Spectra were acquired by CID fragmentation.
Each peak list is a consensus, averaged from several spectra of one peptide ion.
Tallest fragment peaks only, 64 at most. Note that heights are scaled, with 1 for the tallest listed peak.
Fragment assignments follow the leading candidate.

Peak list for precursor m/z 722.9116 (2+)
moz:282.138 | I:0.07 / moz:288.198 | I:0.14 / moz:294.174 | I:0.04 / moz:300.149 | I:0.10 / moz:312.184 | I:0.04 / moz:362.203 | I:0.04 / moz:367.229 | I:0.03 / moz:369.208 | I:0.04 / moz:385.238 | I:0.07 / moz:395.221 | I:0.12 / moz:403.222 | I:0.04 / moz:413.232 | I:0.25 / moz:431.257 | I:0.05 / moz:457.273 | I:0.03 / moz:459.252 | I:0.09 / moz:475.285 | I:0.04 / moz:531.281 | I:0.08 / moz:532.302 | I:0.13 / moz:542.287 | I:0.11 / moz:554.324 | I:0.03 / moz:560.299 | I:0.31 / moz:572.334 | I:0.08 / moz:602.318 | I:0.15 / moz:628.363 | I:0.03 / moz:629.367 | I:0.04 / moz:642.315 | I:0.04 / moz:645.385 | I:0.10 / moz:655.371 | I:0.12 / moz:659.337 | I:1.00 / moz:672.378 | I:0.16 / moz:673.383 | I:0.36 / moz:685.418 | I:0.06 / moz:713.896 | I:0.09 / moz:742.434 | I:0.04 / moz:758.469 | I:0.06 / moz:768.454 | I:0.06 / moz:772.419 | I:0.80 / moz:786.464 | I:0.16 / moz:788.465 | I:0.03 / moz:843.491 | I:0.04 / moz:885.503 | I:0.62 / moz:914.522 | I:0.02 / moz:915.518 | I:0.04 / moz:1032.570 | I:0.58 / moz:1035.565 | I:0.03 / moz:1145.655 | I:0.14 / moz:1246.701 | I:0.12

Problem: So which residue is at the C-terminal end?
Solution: The residue is arginine (R).

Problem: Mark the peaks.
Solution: 282.138 = b3-H2O | 288.198 = y2 | 294.174 = int(PTL-H2O) | 300.149 = b3 | 312.184 = int(PTL) | 362.203 = int(TLF) | 385.238 = a4 | 395.221 = b4-H2O | 403.222 = y3 | 413.232 = b4 | 431.257 = int(FLLG) | 459.252 = int(PTLF) | 475.285 = int(TLFL) | 531.281 = y4 | 532.302 = a5 | 542.287 = b5-H2O | 560.299 = b5 | 572.334 = int(PTLFL) | 602.318 = y5 | 642.315 = y6-NH3 | 645.385 = a6 | 655.371 = b6-H2O | 659.337 = y6 | 672.378 = y12 2+ | 673.383 = b6 | 685.418 = int(PTLFLL) | 713.896 = p-H2O 2+ | 758.469 = a7 | 768.454 = b7-H2O | 772.419 = y7 | 786.464 = b7 | 843.491 = b8 | 885.503 = y8 | 914.522 = b9 | 1032.570 = y9 | 1145.655 = y10 | 1246.701 = y11

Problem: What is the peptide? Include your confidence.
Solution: TPTLFLLGAQDLR
Confidence: confident, 99%

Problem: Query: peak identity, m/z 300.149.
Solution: m/z 300.149 is due to b3, that is, the first 3 residues (TPT), charge 1+.

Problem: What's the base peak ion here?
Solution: What appears at m/z 659.337 is y6, namely the last 6 residues (GAQDLR), charge 1+.

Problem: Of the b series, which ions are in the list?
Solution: b3, b4, b5, b6, b7, b8 and b9.

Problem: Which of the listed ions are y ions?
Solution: y2, y3, y4, y5, y6, y7, y8, y9, y10, y11 and y12.